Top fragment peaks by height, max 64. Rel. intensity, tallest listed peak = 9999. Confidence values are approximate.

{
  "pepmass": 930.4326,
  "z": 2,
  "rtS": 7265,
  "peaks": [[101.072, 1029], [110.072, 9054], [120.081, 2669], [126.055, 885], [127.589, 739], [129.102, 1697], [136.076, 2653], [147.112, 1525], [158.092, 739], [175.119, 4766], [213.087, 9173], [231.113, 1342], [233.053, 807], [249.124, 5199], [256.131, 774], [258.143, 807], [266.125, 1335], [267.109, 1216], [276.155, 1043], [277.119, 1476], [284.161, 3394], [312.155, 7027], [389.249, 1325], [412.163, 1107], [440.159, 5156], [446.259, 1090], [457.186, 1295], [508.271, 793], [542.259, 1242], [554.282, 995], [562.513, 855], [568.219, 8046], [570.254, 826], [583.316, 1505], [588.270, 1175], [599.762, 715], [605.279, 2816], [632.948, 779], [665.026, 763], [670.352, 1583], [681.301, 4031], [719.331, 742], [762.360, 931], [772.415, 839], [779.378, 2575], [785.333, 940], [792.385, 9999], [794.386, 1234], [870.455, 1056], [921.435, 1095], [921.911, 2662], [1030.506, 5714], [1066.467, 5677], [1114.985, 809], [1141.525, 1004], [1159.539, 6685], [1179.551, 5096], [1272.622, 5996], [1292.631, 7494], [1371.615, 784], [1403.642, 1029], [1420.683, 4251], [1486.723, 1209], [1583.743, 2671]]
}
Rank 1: [+42.0106]-MEHQLLC[+57.0215]C[+57.0215]EVETIR
Confidence: strong
Modified residues: acetylation on the N-terminus, carbamidomethylation on C7 and carbamidomethylation on C8; Formula: C76H126N22O26S3; Theoretical neutral mass: 1858.8376 Da; Precursor error: +7.0 ppm; Intensity explained: 39%; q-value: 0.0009; Source protein: G1/S-specific cyclin-D1 (CCND1, P24385); Position in protein: 1-14; Neutral mass: 1858.851 Da; Residues the ladder does not order: M1-E2, C7-E11, T12-I13
Ions assigned: immonium Q (101.072) | immonium H (110.072) | y1-17 (158.092) | y1 (175.119) | y3 (389.249) | a3 (412.163) | b3 (440.159) | b4 (568.219) | b5 (681.301) | y12(2+) (779.378) | b6 (794.386) | precursor-17(2+) (921.911) | y8 (1066.467) | y9 (1179.551) | y10 (1292.631) | y11 (1420.683)

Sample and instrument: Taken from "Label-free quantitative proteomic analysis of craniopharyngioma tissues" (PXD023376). Material from Homo sapiens was analysed. Conditions of this sample: material: tumor tissue; clinical group: adamantinomatous craniopharyngioma. The proteins were cleaved with trypsin. The mass spectrometer used was Q Exactive Plus, with HCD as the fragmentation method.